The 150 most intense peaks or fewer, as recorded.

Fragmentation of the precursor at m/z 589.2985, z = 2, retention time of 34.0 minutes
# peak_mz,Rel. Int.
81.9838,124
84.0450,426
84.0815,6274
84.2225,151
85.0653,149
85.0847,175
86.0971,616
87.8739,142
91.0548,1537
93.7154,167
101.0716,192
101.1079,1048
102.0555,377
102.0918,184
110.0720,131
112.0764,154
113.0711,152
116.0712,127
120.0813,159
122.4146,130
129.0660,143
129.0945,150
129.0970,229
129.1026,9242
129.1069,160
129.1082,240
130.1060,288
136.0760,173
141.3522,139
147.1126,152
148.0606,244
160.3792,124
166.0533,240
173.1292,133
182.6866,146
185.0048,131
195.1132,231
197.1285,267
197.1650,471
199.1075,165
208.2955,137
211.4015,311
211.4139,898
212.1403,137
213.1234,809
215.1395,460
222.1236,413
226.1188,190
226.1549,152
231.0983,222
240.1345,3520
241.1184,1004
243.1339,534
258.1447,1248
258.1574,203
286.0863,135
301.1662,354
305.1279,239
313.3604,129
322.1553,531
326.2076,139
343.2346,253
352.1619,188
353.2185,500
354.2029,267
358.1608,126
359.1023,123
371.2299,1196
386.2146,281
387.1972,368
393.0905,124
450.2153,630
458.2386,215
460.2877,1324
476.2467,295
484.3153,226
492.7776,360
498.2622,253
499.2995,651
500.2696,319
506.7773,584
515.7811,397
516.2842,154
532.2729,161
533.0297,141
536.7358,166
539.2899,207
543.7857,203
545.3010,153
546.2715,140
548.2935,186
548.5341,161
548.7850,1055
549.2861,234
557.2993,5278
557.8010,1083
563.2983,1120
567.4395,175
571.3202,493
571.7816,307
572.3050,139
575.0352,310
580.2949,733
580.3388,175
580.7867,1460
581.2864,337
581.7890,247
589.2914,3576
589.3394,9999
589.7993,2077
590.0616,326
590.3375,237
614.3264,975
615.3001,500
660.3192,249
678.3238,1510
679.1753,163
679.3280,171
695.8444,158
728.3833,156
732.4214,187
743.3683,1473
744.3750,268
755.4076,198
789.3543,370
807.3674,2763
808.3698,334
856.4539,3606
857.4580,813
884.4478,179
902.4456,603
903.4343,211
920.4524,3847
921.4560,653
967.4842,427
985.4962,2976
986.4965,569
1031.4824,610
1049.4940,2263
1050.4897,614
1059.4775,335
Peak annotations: Imm-E-H2O = 84.0450; Imm-K-NH3 = 84.0815; Imm-K-NH3 M+1 = 85.0847; Imm-L/I = 86.0971; Imm-Q = 101.0716; a1 = 101.1079; Imm-E = 102.0555; y1 = 166.0533; internal EI-CO = 215.1395; b2-H2O = 240.1345; b2-NH3 = 241.1184; internal EI = 243.1339; b2 = 258.1447; y2-CH4SO = 258.1574; y2-NH3 = 305.1279; y2 = 322.1553; a3 = 343.2346; b3-H2O = 353.2185; b3-NH3 = 354.2029; internal IED = 358.1608; b3 = 371.2299; y3-CH4SO = 386.2146; y3 = 450.2153; b8-NH3 2+ = 498.2622; y4-CH4SO = 499.2995; b4 = 500.2696; b8 2+ = 506.7773; y4-NH3 = 546.2715; parent-CH4SO 2+ = 557.2993; parent-CH4SO 2+ M+1 = 557.8010; y4 = 563.2983; parent-H2O 2+ = 580.2949; parent-NH3 2+ = 580.7867; parent-NH3 2+ M+1 = 581.2864; parent-NH3 2+ M+2 = 581.7890; y5-CH4SO = 614.3264; b5 = 615.3001; y5-H2O = 660.3192; y5 = 678.3238; y5 M+1 = 679.3280; b6 = 728.3833; y6-CH4SO = 743.3683; y6-CH4SO M+1 = 744.3750; y6-H2O = 789.3543; y6 = 807.3674; y6 M+1 = 808.3698; y7-CH4SO = 856.4539; y7-CH4SO M+1 = 857.4580; y7-H2O = 902.4456; y7-NH3 = 903.4343; y7 = 920.4524; y7 M+1 = 921.4560; y8-CH4SO = 985.4962; y8-CH4SO M+1 = 986.4965; y8-H2O = 1031.4824; y8 = 1049.4940; y8 M+1 = 1050.4897
Sequence: KEIEDLQRM[Oxidation] (99%)
PTMs: oxidation on M9
Formula: C48H84N14O18S
Monoisotopic mass: 1176.5809 Da
Mass error: +1.3 ppm
Organism: Homo sapiens
Precursor neutral mass: 1176.582 Da

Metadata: The material is from Homo sapiens. Experimental condition: strain: HAP1; material: cultured cells; extract: HLA class I immunopeptides (W6/32 immunoprecipitation). Data were acquired on peptides that had not been treated with a protease. Instrument = Q Exactive HF; fragmentation = HCD.